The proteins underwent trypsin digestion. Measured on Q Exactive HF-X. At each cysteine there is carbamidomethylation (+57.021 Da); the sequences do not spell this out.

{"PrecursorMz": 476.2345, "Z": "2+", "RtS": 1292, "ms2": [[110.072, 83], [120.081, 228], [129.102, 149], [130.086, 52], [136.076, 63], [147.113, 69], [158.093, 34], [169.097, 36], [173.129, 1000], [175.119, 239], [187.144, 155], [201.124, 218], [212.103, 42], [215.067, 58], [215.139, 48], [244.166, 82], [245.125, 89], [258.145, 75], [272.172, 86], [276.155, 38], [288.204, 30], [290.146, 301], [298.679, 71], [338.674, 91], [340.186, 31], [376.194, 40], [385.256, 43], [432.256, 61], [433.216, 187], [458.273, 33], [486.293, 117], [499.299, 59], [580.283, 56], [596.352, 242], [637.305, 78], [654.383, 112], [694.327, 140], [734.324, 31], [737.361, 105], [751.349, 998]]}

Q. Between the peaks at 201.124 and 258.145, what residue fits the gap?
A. The residue matching the gap of 57.021 is glycine (G), residue mass 57.021.

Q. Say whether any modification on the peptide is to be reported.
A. No reportable modification.

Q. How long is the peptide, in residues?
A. 11 residues in total.

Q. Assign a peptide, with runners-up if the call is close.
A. SLGGGFGGGSR, high, 99%

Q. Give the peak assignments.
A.
120.081	imm F
158.093	y1-NH3+
173.129	a2+
175.119	y1+
201.124	b2+
245.125	y2-NH3+
258.145	b3+
376.194	y4+
433.216	y5+
580.283	y6+
637.305	y7+
694.327	y8+
734.324	y9-NH3+
751.349	y9+

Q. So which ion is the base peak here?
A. At m/z 173.129 the ion is a2+, which denotes the first 2 residues (SL), charge 1+, minus CO.

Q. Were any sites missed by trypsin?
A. Count: 0.

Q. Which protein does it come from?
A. Keratin, type I cytoskeletal 9 (KRT9, P35527, Homo sapiens), residues 85 to 95.

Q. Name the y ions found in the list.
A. y1, y4, y5, y6, y7, y8 and y9.